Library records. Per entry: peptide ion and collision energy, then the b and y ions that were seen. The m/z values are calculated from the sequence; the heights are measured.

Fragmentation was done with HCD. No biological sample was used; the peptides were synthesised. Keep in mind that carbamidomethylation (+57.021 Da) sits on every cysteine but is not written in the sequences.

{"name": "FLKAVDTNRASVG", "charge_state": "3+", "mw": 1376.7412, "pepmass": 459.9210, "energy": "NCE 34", "ms2": [[175.108, 44, "y2+"], [261.160, 63, "b2+"], [280.184, 2, "b5++"], [337.697, 13, "b6++"], [389.255, 20, "b3+"], [459.736, 3, "y9++"], [460.292, 100, "b4+"], [489.278, 18, "y5+"], [523.293, 38, "b9++"], [558.812, 36, "b10++"], [559.302, 19, "y11++"], [559.360, 13, "b5+"], [602.328, 80, "b11++"], [603.321, 57, "y6+"], [615.844, 2, "y12++"], [651.862, 2, "b12++"], [674.387, 25, "b6+"], [704.369, 36, "y7+"], [819.396, 19, "y8+"], [918.464, 11, "y9+"], [989.501, 18, "y10+"], [1203.648, 4, "b11+"]]}

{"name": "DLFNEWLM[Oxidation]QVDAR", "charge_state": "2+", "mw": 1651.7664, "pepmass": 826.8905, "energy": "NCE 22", "ms2": [[175.119, 16, "y1+"], [229.118, 26, "b2+"], [246.156, 24, "y2+"], [361.183, 70, "y3+"], [376.187, 20, "b3+"], [460.251, 20, "y4+"], [490.230, 16, "b4+"], [588.310, 39, "y5+"], [619.272, 51, "b5+"], [639.301, 33, "y10++"], [712.835, 79, "y11++"], [735.345, 85, "y6+"], [805.352, 34, "b6+"], [848.429, 87, "y7+"], [918.436, 27, "b7+"], [1034.509, 100, "y8+"], [1065.471, 18, "b8+"], [1163.551, 36, "y9+"], [1193.530, 11, "b9+"], [1277.594, 37, "y10+"], [1292.598, 34, "b10+"], [1407.625, 12, "b11+"], [1424.663, 9, "y11+"], [1478.662, 8, "b12+"]]}

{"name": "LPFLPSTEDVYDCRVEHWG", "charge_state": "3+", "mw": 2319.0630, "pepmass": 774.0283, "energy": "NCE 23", "ms2": [[211.144, 14, "b2+"], [262.119, 5, "y2+"], [358.213, 35, "b3+"], [399.178, 3, "y3+"], [471.297, 18, "b4+"], [472.214, 9, "y7++"], [660.793, 5, "y10++"], [756.429, 2, "b7+"], [833.352, 2, "y13++"], [876.868, 4, "y14++"], [925.394, 100, "y15++"], [943.420, 2, "y7+"], [961.454, 4, "b16++"], [981.936, 14, "y16++"], [1000.499, 3, "b9+"], [1029.983, 12, "b17++"], [1055.470, 19, "y17++"], [1058.447, 2, "y8+"], [1103.997, 3, "y18++"]]}

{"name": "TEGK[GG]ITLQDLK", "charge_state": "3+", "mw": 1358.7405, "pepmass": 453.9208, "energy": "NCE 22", "ms2": [[147.113, 9, "y1+"], [231.098, 57, "b2+"], [252.145, 2, "y4++"], [260.197, 43, "y2+"], [265.632, 6, "b4++"], [288.119, 2, "b3+"], [308.687, 16, "y5++"], [322.174, 13, "b5++"], [359.211, 17, "y6++"], [372.698, 19, "b6++"], [375.224, 13, "y3+"], [415.753, 7, "y7++"], [429.240, 11, "b7++"], [493.269, 3, "b8++"], [503.282, 52, "y4+"], [530.257, 14, "b4+"], [536.822, 17, "y8++"], [550.783, 10, "b9++"], [565.332, 100, "y9++"], [607.325, 1, "b10++"], [616.366, 60, "y5+"], [629.854, 11, "y10++"], [643.341, 17, "b5+"], [717.414, 65, "y6+"], [744.389, 9, "b6+"], [830.498, 18, "y7+"], [857.473, 3, "b7+"]]}

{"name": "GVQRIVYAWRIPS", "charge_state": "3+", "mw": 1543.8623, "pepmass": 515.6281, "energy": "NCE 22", "ms2": [[106.050, 5, "y1+"], [157.097, 14, "b2+"], [203.103, 36, "y2+"], [221.132, 3, "b4++"], [277.674, 14, "b5++"], [285.156, 2, "b3+"], [316.187, 5, "y3+"], [327.208, 40, "b6++"], [329.687, 12, "y5++"], [365.206, 19, "y6++"], [408.740, 28, "b7++"], [441.257, 10, "b4+"], [444.259, 21, "b8++"], [446.737, 33, "y7++"], [472.288, 19, "y4+"], [496.272, 2, "y8++"], [537.298, 3, "b9++"], [554.341, 34, "b5+"], [615.349, 19, "b10++"], [630.864, 11, "y10++"], [653.409, 58, "b6+"], [658.367, 89, "y5+"], [671.891, 76, "b11++"], [694.893, 100, "y11++"], [729.404, 67, "y6+"], [816.473, 19, "b7+"], [887.510, 10, "b8+"], [892.468, 71, "y7+"], [991.536, 5, "y8+"]]}

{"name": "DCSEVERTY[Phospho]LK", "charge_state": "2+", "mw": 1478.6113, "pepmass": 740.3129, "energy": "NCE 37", "ms2": [[147.113, 81, "y1+"], [260.197, 46, "y2+"], [276.065, 89, "b2+"], [363.097, 23, "b3+"], [492.139, 20, "b4+"], [494.747, 9, "y7++"], [503.227, 23, "y3+"], [559.268, 10, "y8++"], [591.208, 7, "b5+"], [602.784, 25, "y9++"], [604.274, 22, "y4+"], [682.799, 36, "y10++"], [720.250, 2, "b6+"], [760.375, 46, "y5+"], [876.352, 20, "b7+"], [889.418, 43, "y6+"], [977.399, 29, "b8+"], [988.486, 77, "y7+"], [1117.529, 25, "y8+"], [1204.561, 100, "y9+"], [1220.429, 23, "b9+"], [1333.513, 12, "b10+"]]}

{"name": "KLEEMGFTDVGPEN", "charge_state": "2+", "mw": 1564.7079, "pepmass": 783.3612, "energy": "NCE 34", "ms2": [[133.061, 27, "y1+"], [242.186, 5, "b2+"], [262.103, 10, "y2+"], [359.156, 100, "y3+"], [371.229, 11, "b3+"], [416.178, 79, "y4+"], [418.205, 2, "b7++"], [468.728, 1, "b8++"], [500.271, 11, "b4+"], [515.246, 10, "y5+"], [526.242, 2, "b9++"], [630.273, 2, "y6+"], [631.312, 15, "b5+"], [652.813, 2, "b12++"], [688.333, 11, "b6+"], [731.321, 2, "y7+"], [835.402, 17, "b7+"], [936.450, 8, "b8+"], [1051.476, 37, "b9+"], [1150.545, 16, "b10+"], [1207.566, 16, "b11+"]]}

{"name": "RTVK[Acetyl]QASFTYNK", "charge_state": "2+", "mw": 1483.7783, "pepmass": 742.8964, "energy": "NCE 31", "ms2": [[147.113, 33, "y1+"], [258.156, 2, "b2+"], [261.156, 80, "y2+"], [357.224, 8, "b3+"], [363.716, 11, "b6++"], [407.233, 12, "b7++"], [424.219, 40, "y3+"], [480.767, 4, "b8++"], [525.267, 24, "y4+"], [527.330, 21, "b4+"], [531.291, 28, "b9++"], [612.822, 2, "b10++"], [655.389, 28, "b5+"], [669.844, 1, "b11++"], [672.335, 9, "y5+"], [726.426, 40, "b6+"], [759.367, 8, "y6+"], [813.458, 46, "b7+"], [830.404, 7, "y7+"], [958.463, 2, "y8+"], [960.526, 64, "b8+"], [1061.574, 100, "b9+"], [1128.568, 4, "y9+"], [1224.637, 80, "b10+"], [1328.684, 4, "y11+"], [1338.680, 45, "b11+"]]}

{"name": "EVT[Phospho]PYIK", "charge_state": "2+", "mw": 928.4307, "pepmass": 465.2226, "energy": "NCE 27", "ms2": [[147.113, 69, "y1+"], [229.118, 7, "b2+"], [260.197, 31, "y2+"], [260.660, 10, "y4++"], [351.167, 1, "y5++"], [400.701, 4, "y6++"], [410.132, 2, "b3+"], [423.260, 21, "y3+"], [520.313, 100, "y4+"], [701.327, 12, "y5+"], [800.395, 4, "y6+"]]}

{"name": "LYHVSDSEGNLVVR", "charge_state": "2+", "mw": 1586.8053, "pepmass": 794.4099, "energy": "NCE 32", "ms2": [[175.119, 8, "y1+"], [274.187, 3, "y2+"], [373.256, 2, "y3+"], [414.214, 68, "b3+"], [513.282, 9, "b4+"], [600.314, 2, "b5+"], [656.336, 46, "y12++"], [657.404, 11, "y6+"], [715.341, 2, "b6+"], [737.868, 7, "y13++"], [786.447, 4, "y7+"], [802.373, 2, "b7+"], [873.479, 25, "y8+"], [988.506, 13, "y9+"], [1075.538, 100, "y10+"], [1102.480, 2, "b10+"], [1174.606, 50, "y11+"], [1215.564, 1, "b11+"], [1311.665, 7, "y12+"]]}

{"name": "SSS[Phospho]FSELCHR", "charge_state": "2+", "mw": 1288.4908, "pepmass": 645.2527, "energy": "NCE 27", "ms2": [[175.071, 15, "b2+"], [175.119, 24, "y1+"], [312.178, 22, "y2+"], [342.070, 10, "b3+"], [357.671, 3, "y5++"], [401.187, 12, "y6++"], [472.209, 52, "y3+"], [474.721, 75, "y7++"], [558.221, 24, "y8++"], [576.170, 2, "b5+"], [585.293, 54, "y4+"], [601.737, 6, "y9++"], [705.213, 1, "b6+"], [714.335, 48, "y5+"], [801.367, 98, "y6+"], [948.436, 100, "y7+"], [1115.434, 8, "y8+"]]}

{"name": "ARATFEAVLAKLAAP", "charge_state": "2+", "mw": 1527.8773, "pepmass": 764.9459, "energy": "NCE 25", "ms2": [[116.071, 6, "y1+"], [187.108, 4, "y2+"], [371.229, 2, "y4+"], [423.727, 2, "b8++"], [480.269, 6, "b9++"], [499.324, 3, "y5+"], [515.788, 4, "b10++"], [615.858, 3, "y12++"], [636.377, 29, "b12++"], [671.896, 54, "b13++"], [707.414, 100, "b14++"], [747.378, 8, "b7+"], [846.447, 36, "b8+"], [959.531, 29, "b9+"], [1030.568, 42, "b10+"], [1158.663, 4, "b11+"]]}